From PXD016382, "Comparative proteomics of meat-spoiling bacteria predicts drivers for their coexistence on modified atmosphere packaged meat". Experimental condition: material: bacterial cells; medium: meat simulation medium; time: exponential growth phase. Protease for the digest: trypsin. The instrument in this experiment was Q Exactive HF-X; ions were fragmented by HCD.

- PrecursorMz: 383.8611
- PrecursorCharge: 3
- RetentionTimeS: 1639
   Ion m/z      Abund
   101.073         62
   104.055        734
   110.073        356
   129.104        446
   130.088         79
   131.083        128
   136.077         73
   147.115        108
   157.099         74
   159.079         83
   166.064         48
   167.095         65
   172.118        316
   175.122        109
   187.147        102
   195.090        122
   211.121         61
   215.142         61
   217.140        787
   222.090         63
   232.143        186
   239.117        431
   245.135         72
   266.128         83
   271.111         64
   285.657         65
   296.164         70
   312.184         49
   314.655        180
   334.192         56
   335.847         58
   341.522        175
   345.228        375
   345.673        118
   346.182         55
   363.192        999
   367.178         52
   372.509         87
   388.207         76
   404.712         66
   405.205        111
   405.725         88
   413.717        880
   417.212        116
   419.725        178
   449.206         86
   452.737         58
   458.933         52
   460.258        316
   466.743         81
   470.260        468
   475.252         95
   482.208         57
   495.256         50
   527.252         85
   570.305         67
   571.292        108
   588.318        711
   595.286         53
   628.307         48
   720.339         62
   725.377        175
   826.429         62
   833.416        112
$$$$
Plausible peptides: {"ASSAIDHAYSK": "fair"}
Precursor neutral mass: 1148.561 Da
Identified fragments: 110.073 Imm-H | 129.104 y1-H2O | 130.088 y1-NH3 | 131.083 a2 | 136.077 Imm-Y | 147.115 y1 | 159.079 b2 | 417.212 y7++ | 452.737 y8++ | 527.252 b6-H2O | 720.339 y6 | 833.416 y7